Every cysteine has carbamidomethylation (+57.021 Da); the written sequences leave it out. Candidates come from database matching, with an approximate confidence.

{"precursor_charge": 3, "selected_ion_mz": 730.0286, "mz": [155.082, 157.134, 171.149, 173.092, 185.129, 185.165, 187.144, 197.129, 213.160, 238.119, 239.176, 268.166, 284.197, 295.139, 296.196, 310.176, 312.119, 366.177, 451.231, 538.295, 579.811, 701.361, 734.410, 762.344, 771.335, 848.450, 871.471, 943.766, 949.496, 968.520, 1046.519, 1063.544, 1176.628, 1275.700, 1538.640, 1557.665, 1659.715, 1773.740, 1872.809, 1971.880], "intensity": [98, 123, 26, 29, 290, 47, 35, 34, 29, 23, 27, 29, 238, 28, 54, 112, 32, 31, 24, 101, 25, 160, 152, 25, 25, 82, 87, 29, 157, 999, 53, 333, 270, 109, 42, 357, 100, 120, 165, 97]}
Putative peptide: EEAGPGPAAGPGTQPGLYSYIR
Est. probability: 0.60
Ion assignments: int. PGL (268.166); b3-H2O (312.119); int. PGPAAG (451.231); y4 (538.295); y5 (701.361); b9-H2O (762.344); y7 (871.471); y8 (968.520)

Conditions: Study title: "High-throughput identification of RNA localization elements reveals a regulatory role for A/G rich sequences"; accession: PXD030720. Organism: Mus musculus. The sample: material: RNA pull-down eluate from differentiated neuronal cell lysate; extract: desthiobiotinylated RNA affinity purification. Proteolysis was carried out with trypsin. MS instrument: Q Exactive HF. The software merged each recognised isotope cluster into one peak at charge 1.